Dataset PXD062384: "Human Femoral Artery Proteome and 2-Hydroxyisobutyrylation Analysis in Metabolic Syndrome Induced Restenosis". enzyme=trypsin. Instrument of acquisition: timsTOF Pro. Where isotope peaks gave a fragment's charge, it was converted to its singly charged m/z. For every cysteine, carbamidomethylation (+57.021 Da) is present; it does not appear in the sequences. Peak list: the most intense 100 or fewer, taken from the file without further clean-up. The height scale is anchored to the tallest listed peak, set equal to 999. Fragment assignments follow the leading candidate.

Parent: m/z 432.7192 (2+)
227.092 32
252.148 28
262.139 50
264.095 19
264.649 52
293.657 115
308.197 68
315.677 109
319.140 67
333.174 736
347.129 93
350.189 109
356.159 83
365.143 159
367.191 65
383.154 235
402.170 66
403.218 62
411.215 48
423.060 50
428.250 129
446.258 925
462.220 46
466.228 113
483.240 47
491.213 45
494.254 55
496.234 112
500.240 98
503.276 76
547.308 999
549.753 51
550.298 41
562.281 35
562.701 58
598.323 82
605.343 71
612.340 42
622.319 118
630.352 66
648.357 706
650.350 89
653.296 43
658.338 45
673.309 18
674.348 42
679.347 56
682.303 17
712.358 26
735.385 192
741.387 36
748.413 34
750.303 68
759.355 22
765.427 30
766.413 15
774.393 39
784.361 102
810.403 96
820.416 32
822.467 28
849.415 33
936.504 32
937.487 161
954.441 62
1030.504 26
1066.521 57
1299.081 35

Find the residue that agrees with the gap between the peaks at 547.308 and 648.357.
The residue mass of threonine (T) is 101.048, which matches the gap of 101.049.

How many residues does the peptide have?
Residue count: 8.

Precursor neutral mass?
863.424 Da, obtained as 2 × (m/z − 1.00728).

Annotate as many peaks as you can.
262.139	y2+
333.174	y3+
446.258	y4+
547.308	y5+
648.357	y6+
735.385	y7+
428.250	y4-H2O+
630.352	y6-H2O+
315.677	y6-H2O++
403.218	internal STTL

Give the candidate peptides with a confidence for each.
ESTTLADK
P(correct): 0.99
Alternatives: -

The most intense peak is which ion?
m/z: 547.308 | Ion: y5+ | Description: the last 5 residues (TLADK), charge 1+

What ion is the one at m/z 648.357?
The peak at m/z 648.357 comes from y6+, that is, the last 6 residues (TTLADK), charge 1+.